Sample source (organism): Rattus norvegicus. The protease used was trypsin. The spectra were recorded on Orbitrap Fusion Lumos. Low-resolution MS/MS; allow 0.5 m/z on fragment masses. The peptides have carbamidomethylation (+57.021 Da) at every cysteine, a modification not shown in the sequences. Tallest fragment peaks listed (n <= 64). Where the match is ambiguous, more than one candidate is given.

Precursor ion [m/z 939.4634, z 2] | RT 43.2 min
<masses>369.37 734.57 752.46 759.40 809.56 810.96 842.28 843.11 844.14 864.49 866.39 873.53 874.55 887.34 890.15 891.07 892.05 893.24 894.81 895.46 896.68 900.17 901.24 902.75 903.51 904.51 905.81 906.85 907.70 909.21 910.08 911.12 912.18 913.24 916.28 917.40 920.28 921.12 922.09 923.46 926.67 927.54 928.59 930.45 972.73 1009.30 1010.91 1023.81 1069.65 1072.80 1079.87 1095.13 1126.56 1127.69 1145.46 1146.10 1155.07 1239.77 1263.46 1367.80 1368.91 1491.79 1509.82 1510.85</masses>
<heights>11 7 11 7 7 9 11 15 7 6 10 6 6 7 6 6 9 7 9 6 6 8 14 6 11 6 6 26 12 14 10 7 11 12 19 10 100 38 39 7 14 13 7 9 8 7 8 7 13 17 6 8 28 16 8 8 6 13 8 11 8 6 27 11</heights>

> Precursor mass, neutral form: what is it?
Computed: 1876.912 Da. Method: (m/z − 1.00728) × 2.

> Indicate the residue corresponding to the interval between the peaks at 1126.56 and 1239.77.
The gap amounts to 113.21; the matching residue is leucine or isoleucine (L/I) at residue mass 113.08.

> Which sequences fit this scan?
1) GEAGPVGAIGPAGECSVPPR (prob. 99%)

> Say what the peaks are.
1126.56 y11, 1509.82 b17, 1127.69 y11 isotope, 1239.77 y12, 1069.65 y10, 752.46 b9, 369.37 y3, 1510.85 b17 isotope, 1367.80 y14, 930.45 p-H2O 2+, 810.96 y17 2+, 972.73 y9, 1368.91 y14 isotope, 734.57 b9-H2O, 809.56 b10, 1491.79 b17-H2O

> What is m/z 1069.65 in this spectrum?
For m/z 1069.65, the assignment is y10: the last 10 residues (PAGECSVPPR), charge 1+.